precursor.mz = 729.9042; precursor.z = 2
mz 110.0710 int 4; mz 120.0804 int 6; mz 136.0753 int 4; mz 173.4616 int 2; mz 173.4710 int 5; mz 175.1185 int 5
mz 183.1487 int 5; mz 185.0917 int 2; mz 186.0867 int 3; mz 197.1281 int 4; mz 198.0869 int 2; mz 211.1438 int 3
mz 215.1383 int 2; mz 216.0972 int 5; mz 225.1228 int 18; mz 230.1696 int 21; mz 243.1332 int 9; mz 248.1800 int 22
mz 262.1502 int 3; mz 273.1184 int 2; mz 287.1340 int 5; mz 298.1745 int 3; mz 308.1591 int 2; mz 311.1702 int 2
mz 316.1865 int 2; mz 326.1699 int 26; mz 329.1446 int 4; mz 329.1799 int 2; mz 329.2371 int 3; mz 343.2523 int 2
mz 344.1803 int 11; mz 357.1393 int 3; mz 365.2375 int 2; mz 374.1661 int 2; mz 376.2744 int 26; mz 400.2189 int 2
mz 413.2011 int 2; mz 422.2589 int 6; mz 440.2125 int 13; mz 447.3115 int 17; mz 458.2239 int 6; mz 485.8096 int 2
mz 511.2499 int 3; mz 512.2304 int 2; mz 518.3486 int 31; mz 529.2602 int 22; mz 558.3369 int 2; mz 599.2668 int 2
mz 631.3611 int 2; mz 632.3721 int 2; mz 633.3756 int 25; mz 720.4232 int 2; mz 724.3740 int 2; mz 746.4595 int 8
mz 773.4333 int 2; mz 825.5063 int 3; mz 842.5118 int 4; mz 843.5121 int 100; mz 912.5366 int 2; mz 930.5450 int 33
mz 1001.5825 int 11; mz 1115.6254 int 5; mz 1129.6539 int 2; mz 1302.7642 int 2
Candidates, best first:
1) (ac)-SLTNASPLDAAK(tmt) (confidence 0.99)
PTMs: acetylation on the N-terminus and a TMT 6/10/11-plex tag on K12 | Calculated monoisotopic mass: 1457.7929 Da | Matched intensity: 83% | Cleavages seen: 10 of 11 | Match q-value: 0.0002 | From protein: glutamate-5-semialdehyde dehydrogenase (CTHT_0051500, G0SDE5) | Residues: 2-13 | Protein's organism: Chaetomium thermophilum | Observed mass: 1457.794 Da | Order taken from the database: S1-L2
Explained peaks: 376.2744 -> y1; 447.3115 -> y2; 518.3486 -> y3; 633.3756 -> y4; 746.4595 -> y5; 843.5121 -> y6; 422.2589 -> y6 2+; 930.5450 -> y7; 1001.5825 -> y8; 1115.6254 -> y9; 243.1332 -> b2; 344.1803 -> b3; 458.2239 -> b4; 529.2602 -> b5; 825.5063 -> y6-H2O; 912.5366 -> y7-H2O; 225.1228 -> b2-H2O; 326.1699 -> b3-H2O; 440.2125 -> b4-H2O; 511.2499 -> b5-H2O; 512.2304 -> b5-NH3; 599.2668 -> b6-NH3; 215.1383 -> a2; 316.1865 -> a3; 183.1487 -> internal PL-CO; 185.0917 -> internal SP; 186.0867 -> internal NA; 198.0869 -> internal TN-H2O; 211.1438 -> internal PL; 216.0972 -> internal TN; 273.1184 -> internal NAS; 287.1340 -> internal TNA; 298.1745 -> internal SPL; 311.1702 -> internal LTN-H2O; 329.1799 -> internal LTN; 374.1661 -> internal TNAS; 400.2189 -> internal LTNA; 413.2011 -> internal SPLD; 230.1696 -> whole tag

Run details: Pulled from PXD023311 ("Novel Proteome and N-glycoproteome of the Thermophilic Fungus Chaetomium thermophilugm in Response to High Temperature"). Sample species: Thermochaetoides thermophila. Sample details: strain: CGMCC 3.17990; material: mycelium; medium: CCM medium; time: 3 days growth; temperature: 30, 50 and 55 °C mixed in one TMT set; fraction: 14. Peptides were produced with trypsin as the protease. Mass spectrometer: Q Exactive Plus. Fragmentation method: HCD.